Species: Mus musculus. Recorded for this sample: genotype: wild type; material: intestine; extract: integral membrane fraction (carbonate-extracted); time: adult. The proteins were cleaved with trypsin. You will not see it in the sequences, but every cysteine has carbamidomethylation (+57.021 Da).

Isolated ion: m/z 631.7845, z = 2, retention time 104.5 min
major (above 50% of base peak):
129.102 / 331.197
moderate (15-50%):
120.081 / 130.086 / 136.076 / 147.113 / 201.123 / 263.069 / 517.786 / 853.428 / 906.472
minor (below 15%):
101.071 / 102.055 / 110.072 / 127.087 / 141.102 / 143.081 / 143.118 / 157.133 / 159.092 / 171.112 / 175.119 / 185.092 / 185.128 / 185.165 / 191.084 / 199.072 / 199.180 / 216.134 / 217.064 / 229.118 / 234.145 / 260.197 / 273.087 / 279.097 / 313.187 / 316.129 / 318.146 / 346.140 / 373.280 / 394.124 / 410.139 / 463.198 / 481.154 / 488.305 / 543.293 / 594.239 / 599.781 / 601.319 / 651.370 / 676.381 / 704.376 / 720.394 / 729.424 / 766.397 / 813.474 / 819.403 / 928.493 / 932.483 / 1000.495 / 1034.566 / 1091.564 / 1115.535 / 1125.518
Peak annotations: 129.102: y1-H2O | 120.081: imm F | 147.113: y1 | 136.076: imm Y | 853.428: y7 | 263.069: b2 | 130.086: y1-NH3 | 1000.495: y8 | 260.197: y2 | 651.370: y5 | 410.139: b3 | 199.072: b2-CH4SO | 766.397: y6 | 373.280: y3 | 481.154: internal-SDYD | 346.140: b3-CH4SO | 394.124: internal-DYD | 488.305: y4 | 599.781: p-CH4SO^2+
Potential peptides:
1. M(+15.99)DFSDYDLLK: secure
Chemical formula: C56H83N11O20S | Theoretical neutral mass: 1261.5537 Da | Error: +0.6 ppm | Explained intensity: 47% | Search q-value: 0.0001 | Protein match: Meprin A subunit beta (Mep1b, Q61847) | Observed mass: 1261.554 Da | Residues whose order the peaks leave open: M1-D2
Apparently also in the isolation window: DIKWEFIPSK, charge 2, m/z 631.84; its peaks: 229.118: b2 | 234.145: y2 | 331.197: y3 | 543.293: b4 | 720.394: y6 | 819.403: b6 | 906.472: y7 | 932.483: b7 | 1034.566: y8